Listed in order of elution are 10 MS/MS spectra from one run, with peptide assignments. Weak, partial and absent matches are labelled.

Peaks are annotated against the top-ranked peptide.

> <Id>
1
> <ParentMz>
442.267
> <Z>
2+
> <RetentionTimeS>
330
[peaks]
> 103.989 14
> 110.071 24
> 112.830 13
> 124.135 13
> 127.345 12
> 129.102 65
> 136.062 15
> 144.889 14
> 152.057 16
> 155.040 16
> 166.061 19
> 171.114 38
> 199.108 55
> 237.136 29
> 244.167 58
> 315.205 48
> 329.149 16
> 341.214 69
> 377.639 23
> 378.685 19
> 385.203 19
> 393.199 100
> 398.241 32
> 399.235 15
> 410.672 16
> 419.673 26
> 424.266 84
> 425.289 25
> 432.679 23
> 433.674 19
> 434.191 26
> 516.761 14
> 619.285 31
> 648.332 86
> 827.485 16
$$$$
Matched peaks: 244.17 = y2 +PK | 171.11 = b2 +GI | 398.24 = b4 +NL | 129.10 = y1-H2O
Call: GINLEIPK (highly likely, 90%)
Protein match: FeS assembly ATPase SufC (Amuc_0487, B2UNV5) | Organism: Akkermansia muciniphila

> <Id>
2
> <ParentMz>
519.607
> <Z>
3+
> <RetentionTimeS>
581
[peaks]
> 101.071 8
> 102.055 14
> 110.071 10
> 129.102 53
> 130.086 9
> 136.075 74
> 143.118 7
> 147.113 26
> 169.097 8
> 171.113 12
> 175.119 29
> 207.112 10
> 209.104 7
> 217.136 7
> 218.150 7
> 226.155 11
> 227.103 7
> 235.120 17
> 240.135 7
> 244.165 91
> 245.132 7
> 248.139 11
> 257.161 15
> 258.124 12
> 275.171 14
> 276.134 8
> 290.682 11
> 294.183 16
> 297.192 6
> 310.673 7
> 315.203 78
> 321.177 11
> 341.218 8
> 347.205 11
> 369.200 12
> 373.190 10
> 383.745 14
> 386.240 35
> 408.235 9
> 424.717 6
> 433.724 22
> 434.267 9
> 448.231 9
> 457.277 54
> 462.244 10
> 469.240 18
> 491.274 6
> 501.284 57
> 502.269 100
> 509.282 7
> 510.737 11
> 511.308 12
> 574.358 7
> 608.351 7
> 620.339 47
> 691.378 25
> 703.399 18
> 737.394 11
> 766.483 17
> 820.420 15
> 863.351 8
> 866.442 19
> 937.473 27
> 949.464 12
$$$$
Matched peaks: 147.11 = y1 +K | 218.15 = y2 +A | 315.20 = y3 +P | 386.24 = y4 +A | 457.28 = y5 +A | 620.34 = y6 +Y | 310.67 = y6²⁺ | 691.38 = y7 +A | 820.42 = y8 +E | 949.46 = y9 +E | 408.24 = b4 | 509.28 = b5 +T | 608.35 = b6 +V | 737.39 = b7 +E | 369.20 = b7²⁺ | 866.44 = b8 +E | 433.72 = b8²⁺ | 937.47 = b9 +A | 469.24 = b9²⁺ | 129.10 = y1-H2O | 130.09 = y1-NH3 | 297.19 = y3-H2O | 491.27 = b5-H2O | 424.72 = b8-H2O²⁺ | 169.10 = internal-AP | 209.10 = internal-AH | 240.14 = internal-AAP | 102.06 = immonium E | 110.07 = immonium H | 136.08 = immonium Y
Call: AKAHTVEEAYAAPAK (almost certain, 99%)
Protein match: Type I restriction enzyme endonuclease subunit (Amuc_1913, B2UNL0) | Organism: Akkermansia muciniphila

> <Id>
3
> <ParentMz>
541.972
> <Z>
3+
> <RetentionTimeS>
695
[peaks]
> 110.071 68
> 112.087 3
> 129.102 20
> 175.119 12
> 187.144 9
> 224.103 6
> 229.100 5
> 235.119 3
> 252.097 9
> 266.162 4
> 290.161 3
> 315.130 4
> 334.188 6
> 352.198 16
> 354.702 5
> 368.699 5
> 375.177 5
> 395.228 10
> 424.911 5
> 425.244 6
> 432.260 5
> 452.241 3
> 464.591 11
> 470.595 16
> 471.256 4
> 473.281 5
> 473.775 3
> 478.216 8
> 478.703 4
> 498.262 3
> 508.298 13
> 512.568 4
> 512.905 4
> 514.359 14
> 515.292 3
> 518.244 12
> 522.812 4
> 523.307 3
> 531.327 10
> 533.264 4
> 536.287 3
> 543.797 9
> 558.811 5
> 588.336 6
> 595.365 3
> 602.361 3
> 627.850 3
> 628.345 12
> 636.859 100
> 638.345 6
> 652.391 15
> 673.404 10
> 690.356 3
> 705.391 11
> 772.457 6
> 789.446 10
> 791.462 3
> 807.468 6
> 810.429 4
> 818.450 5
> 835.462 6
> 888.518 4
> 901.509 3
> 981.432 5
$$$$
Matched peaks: 175.12 = y1 +R | 473.28 = y8²⁺ | 522.81 = y9²⁺ +V | 588.34 = y10²⁺ +M | 636.86 = y11²⁺ +P | 424.91 = y11³⁺ | 705.39 = y12²⁺ +H | 470.60 = y12³⁺ | 352.20 = b3 +TLH | 791.46 = y7-NH3 | 628.35 = y11-NH3²⁺ | 334.19 = b3-H2O | 638.35 = b12-H2O²⁺ | 187.14 = a2 | 229.10 = internal-PM | 235.12 = internal-HP | 110.07 = immonium H | 112.09 = immonium R-NH3 | 425.24 = y11³⁺ isotope
Call: TLHPMVHGGLLHRR (highly likely, 90%)
Protein match: Bifunctional purine biosynthesis protein PurH (purH, B2URE6) | Organism: Akkermansia muciniphila

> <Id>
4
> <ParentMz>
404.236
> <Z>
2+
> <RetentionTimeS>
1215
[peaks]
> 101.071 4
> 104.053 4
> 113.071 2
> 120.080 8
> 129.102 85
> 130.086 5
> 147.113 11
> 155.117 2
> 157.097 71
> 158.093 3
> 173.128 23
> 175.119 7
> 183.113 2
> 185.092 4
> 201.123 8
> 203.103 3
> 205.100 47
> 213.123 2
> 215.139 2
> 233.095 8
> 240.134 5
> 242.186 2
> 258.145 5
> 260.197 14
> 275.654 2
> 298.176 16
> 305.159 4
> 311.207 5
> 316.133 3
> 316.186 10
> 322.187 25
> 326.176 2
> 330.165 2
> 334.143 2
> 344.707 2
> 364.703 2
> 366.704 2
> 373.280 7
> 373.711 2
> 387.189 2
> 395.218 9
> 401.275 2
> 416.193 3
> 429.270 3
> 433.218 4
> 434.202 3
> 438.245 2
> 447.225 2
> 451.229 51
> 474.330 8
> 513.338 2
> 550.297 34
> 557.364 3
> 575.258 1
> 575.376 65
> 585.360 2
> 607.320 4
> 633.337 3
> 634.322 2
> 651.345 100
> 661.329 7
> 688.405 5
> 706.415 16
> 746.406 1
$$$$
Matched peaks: 147.11 = y1 +K | 260.20 = y2 +L | 373.28 = y3 +L | 474.33 = y4 +T | 575.38 = y5 +T | 706.42 = y6 +M | 233.10 = b2 +TM | 334.14 = b3 +T | 129.10 = y1-H2O | 130.09 = y1-NH3 | 242.19 = y2-H2O | 557.36 = y5-H2O | 688.41 = y6-H2O | 344.71 = y6-H2O²⁺ | 316.13 = b3-H2O | 205.10 = a2 | 298.18 = internal-TTL-H2O | 316.19 = internal-TTL | 429.27 = internal-TTLL | 447.23 = internal-MTTL | 104.05 = immonium M
Call: TMTTLLK (almost certain, 99%)
Protein match: Sulfatase (Amuc_1755, B2UML7) | Organism: Akkermansia muciniphila
Looks chimeric with: GVTVEFR (2+), giving 157.10 = b2 | 175.12 = y1 | 258.15 = b3 | 322.19 = y2 | 451.23 = y3 | 550.30 = y4 | 651.35 = y5

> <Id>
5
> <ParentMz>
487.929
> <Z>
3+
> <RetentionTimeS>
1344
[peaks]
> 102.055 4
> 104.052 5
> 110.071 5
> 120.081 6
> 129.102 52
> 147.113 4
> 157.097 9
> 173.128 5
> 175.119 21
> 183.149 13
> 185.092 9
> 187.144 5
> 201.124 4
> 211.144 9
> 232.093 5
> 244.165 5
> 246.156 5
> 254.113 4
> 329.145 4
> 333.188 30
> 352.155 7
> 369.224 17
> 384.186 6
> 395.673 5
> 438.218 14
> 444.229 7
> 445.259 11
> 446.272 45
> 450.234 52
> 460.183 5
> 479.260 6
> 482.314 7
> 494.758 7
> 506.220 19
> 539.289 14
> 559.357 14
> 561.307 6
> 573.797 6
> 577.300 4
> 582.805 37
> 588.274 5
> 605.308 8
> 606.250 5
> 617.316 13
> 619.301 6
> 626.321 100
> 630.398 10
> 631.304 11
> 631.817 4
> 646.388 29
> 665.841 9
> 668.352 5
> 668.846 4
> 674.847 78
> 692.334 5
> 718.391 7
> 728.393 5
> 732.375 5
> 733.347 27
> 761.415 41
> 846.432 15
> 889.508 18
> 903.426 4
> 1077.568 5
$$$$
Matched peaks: 175.12 = y1 +R | 246.16 = y2 +A | 333.19 = y3 +S | 446.27 = y4 +L | 559.36 = y5 +L | 646.39 = y6 +S | 761.42 = y7 +D | 889.51 = y8 +K | 445.26 = y8²⁺ | 1077.57 = y10 +GM | 539.29 = y10²⁺ | 582.81 = y11²⁺ +S | 626.32 = y12²⁺ +S | 674.85 = y13²⁺ +P | 450.23 = y13³⁺ | 211.14 = b2 +LP | 903.43 = b9 | 573.80 = y11-H2O²⁺ | 617.32 = y12-H2O²⁺ | 665.84 = y13-H2O²⁺ | 183.15 = a2 | 157.10 = internal-PS-CO | 173.13 = internal-SL-CO | 185.09 = internal-PS | 201.12 = internal-SL | 232.09 = internal-SSG | 329.15 = internal-PSSG | 460.18 = internal-PSSGM | 104.05 = immonium M
Call: LPSSGMKDSLLSAR (almost certain, 99%)
Protein match: Prepilin-type N-terminal cleavage/methylation domain-containing protein (Amuc_0563, B2UPC3) | Organism: Akkermansia muciniphila
Looks chimeric with: KLNIPCMR (2+), giving 506.22 = y4 | 619.30 = y5 | 733.35 = y6 | 846.43 = y7

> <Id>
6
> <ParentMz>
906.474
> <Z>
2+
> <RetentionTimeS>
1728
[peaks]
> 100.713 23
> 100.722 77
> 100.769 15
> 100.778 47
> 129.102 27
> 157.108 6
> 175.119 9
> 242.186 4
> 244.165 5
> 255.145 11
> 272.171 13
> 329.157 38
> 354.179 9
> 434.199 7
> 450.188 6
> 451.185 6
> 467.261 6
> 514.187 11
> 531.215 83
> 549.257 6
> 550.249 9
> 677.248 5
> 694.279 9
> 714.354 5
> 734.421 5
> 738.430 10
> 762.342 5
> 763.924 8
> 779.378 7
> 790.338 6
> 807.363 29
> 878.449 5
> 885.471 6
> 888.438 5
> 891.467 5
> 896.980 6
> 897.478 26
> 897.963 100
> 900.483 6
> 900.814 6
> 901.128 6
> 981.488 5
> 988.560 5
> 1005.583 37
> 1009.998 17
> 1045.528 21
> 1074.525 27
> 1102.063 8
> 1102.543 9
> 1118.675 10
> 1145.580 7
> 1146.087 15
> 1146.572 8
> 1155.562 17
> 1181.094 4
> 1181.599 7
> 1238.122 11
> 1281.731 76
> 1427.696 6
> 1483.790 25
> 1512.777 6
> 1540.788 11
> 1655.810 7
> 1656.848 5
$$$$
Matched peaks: 175.12 = y1 +R | 272.17 = y2 +P | 738.43 = y6 | 1005.58 = y9 +PGL | 1118.68 = y10 +I | 1281.73 = y11 +Y | 1483.79 = y13 +SD | 329.16 = b3 +RGD | 531.22 = b5 +SD | 694.28 = b6 +Y | 807.36 = b7 +I | 1074.53 = b10 +PGL | 1427.70 = b13 +PQQ | 714.35 = b13²⁺ | 1540.79 = b14 +I | 157.11 = y1-H2O | 255.15 = y2-NH3 | 988.56 = y9-NH3 | 514.19 = b5-NH3 | 677.25 = b6-NH3 | 790.34 = b7-NH3 | 1512.78 = a14 | 897.48 = precursor-H2O²⁺ | 897.96 = precursor-NH3²⁺ | 354.18 = internal-PQQ | 467.26 = internal-LPQQ
Call: RGDSDYIPGLPQQIPR (almost certain, 99%)
Protein match: Peptidoglycan glycosyltransferase (Amuc_0514, B2UNY2) | Organism: Akkermansia muciniphila

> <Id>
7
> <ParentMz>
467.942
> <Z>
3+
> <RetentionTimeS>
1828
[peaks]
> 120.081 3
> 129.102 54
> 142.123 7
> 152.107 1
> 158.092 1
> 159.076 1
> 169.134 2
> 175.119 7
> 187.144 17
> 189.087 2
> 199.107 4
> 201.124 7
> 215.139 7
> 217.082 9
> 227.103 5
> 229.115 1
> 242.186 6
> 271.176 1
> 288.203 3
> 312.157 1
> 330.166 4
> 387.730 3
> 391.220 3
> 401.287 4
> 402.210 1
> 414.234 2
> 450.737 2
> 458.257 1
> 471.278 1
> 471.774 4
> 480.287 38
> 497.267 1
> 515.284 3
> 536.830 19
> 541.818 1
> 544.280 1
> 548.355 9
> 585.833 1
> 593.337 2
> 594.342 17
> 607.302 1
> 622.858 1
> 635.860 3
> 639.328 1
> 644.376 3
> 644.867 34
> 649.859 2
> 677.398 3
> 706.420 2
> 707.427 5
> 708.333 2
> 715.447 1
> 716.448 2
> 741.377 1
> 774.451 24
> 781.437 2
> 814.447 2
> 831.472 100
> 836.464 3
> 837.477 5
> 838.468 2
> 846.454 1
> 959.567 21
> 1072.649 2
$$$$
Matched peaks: 175.12 = y1 +R | 288.20 = y2 +L | 401.29 = y3 +L | 548.36 = y4 +F | 677.40 = y5 +E | 774.45 = y6 +P | 387.73 = y6²⁺ | 831.47 = y7 +G | 959.57 = y8 +K | 480.29 = y8²⁺ | 1072.65 = y9 +I | 536.83 = y9²⁺ | 594.34 = y10²⁺ +D | 644.87 = y11²⁺ +T | 215.14 = b2 +IT | 330.17 = b3 +D | 158.09 = y1-NH3 | 271.18 = y2-NH3 | 814.45 = y7-NH3 | 471.28 = y8-H2O²⁺ | 471.77 = y8-NH3²⁺ | 585.83 = y10-NH3²⁺ | 635.86 = y11-H2O²⁺ | 312.16 = b3-H2O | 187.14 = a2 | 189.09 = internal-TD-CO | 199.11 = internal-PE-CO | 217.08 = internal-TD | 227.10 = internal-PE | 242.19 = internal-IK | 414.23 = internal-DIKG | 458.26 = internal-TDIK | 120.08 = immonium F
Call: ITDIKGPEFLLR (almost certain, 99%)
Protein match: Transporter, hydrophobe/amphiphile efflux-1 (HAE1) family (Amuc_2042, B2UP81) | Organism: Akkermansia muciniphila

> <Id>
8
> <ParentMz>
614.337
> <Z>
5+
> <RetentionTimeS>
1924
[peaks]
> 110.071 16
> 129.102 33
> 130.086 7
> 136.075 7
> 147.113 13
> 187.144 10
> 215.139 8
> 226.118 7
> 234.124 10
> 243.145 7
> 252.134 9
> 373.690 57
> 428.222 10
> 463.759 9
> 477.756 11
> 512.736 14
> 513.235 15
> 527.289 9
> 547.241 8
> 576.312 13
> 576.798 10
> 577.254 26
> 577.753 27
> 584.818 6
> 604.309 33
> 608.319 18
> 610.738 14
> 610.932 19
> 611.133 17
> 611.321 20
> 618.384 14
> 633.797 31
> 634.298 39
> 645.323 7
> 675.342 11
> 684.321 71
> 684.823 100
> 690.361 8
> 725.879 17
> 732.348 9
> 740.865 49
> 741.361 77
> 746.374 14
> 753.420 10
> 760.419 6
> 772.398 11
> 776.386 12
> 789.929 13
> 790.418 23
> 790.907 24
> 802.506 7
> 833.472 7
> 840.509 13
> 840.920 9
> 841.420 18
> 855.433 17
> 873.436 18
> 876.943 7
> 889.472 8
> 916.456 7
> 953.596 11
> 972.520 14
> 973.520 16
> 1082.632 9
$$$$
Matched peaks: 147.11 = y1 +K | 187.14 = y3²⁺ +LL | 833.47 = y14²⁺ | 576.80 = b10²⁺ | 645.32 = b11²⁺ +H | 873.44 = b15²⁺ | 129.10 = y1-H2O | 130.09 = y1-NH3 | 610.74 = precursor-H2O⁵⁺ | 610.93 = precursor-NH3⁵⁺ | 110.07 = immonium H | 611.13 = precursor-NH3⁵⁺ isotope
Call: HTRFPLVEGDHLDEVKGWVHVKDLLK (about even, 60%)
Looks chimeric with: NKFDVPATVLTIEYDPNRTCR (4+), giving 243.15 = b2 | 604.31 = b5 | 746.37 = y6 | 772.40 = b7 | 972.52 = b9

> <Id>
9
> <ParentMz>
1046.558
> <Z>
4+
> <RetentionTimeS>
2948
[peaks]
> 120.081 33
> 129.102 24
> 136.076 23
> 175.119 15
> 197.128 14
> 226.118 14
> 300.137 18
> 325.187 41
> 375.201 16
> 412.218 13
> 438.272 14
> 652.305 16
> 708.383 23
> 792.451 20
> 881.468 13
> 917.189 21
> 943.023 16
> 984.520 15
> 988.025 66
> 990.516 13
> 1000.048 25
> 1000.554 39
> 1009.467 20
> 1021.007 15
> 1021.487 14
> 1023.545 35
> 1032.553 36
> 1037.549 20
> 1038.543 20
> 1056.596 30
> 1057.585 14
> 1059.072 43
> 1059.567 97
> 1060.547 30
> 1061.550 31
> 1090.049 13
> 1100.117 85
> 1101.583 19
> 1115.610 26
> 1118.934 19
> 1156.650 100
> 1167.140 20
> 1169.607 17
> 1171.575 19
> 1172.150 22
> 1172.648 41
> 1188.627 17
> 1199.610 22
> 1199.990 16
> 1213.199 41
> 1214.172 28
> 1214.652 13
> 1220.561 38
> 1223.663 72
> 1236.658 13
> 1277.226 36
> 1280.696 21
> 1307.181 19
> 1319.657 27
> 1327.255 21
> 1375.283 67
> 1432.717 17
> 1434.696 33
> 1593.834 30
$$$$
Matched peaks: 175.12 = y1 +R | 375.20 = y3 +AE | 943.02 = y16²⁺ | 1000.05 = y17²⁺ +N | 1056.60 = y18²⁺ +L | 1100.12 = y19²⁺ +S | 1156.65 = y20²⁺ +L | 1213.20 = y21²⁺ +I | 1277.23 = y22²⁺ +Q | 1375.28 = y24²⁺ +PV | 917.19 = y24³⁺ | 1009.47 = b9 | 1434.70 = b13 | 652.31 = b12-H2O²⁺ | 984.52 = b18-NH3²⁺ | 325.19 = internal-PVQ | 438.27 = internal-LPVQ | 136.08 = immonium Y | 1000.55 = y17²⁺ isotope
Call: MAEEGLSKYPQSLPVQILSLNTITVLLDKNRLQDAER (highly likely, 90%)
Protein match: TPR repeat-containing protein (Amuc_0466, B2UNJ2) | Organism: Akkermansia muciniphila

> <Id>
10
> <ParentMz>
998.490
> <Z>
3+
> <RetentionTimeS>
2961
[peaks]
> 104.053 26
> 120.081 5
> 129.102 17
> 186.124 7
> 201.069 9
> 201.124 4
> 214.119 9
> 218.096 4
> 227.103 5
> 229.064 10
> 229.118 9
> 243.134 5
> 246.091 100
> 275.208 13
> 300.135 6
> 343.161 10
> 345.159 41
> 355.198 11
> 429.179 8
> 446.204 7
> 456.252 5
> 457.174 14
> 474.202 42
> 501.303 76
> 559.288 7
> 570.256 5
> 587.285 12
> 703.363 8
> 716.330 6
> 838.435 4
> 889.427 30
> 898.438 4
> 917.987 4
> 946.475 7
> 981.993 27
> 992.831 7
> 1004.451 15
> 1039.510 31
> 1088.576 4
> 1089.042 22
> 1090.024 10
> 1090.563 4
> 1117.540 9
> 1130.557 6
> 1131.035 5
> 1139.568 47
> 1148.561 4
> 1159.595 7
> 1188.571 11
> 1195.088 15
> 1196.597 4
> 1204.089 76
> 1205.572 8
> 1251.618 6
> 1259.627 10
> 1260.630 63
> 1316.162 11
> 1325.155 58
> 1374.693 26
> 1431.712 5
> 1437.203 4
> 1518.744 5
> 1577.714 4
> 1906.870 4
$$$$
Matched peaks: 275.21 = y2 +KK | 501.30 = y4 +PE | 703.36 = y6 +SD | 889.43 = y8 +GE | 1004.45 = y9 +D | 1117.54 = y10 +L | 1188.57 = y11 +A | 1259.63 = y12 +A | 838.44 = y15²⁺ +RFL | 946.48 = y17²⁺ +SE | 981.99 = y18²⁺ +A | 1039.51 = y19²⁺ +D | 1089.04 = y20²⁺ +V | 1139.57 = y21²⁺ +T | 1204.09 = y22²⁺ +E | 1260.63 = y23²⁺ +I | 1325.16 = y24²⁺ +E | 1374.69 = y25²⁺ +V | 1431.71 = y26²⁺ +N | 246.09 = b2 +MN | 345.16 = b3 +V | 474.20 = b4 +E | 587.29 = b5 +I | 716.33 = b6 +E | 129.10 = y1-H2O | 1130.56 = y21-H2O²⁺ | 1195.09 = y22-H2O²⁺ | 1251.62 = y23-H2O²⁺ | 229.06 = b2-NH3 | 457.17 = b4-NH3 | 570.26 = b5-NH3 | 898.44 = b8-H2O | 218.10 = a2 | 446.20 = a4 | 559.29 = a5 | 186.12 = internal-NV-CO | 201.12 = internal-TV | 214.12 = internal-NV | 227.10 = internal-PE | 229.12 = internal-VE | 243.13 = internal-EI | 343.16 = internal-NVE | 355.20 = internal-PEK | 104.05 = immonium M | 120.08 = immonium F
Call: MNVEIETVDASERFLAALDGESDPEKK (almost certain, 99%)
Protein match: GMP synthase (glutamine-hydrolyzing) (Amuc_0738, B2UQ39) | Organism: Akkermansia muciniphila

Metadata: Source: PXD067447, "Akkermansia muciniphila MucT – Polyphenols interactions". organism=Akkermansia muciniphila ATCC BAA-835. Digestion protease: trypsin. The fragmentation method was HCD, and the measurements were made on Orbitrap Exploris 480.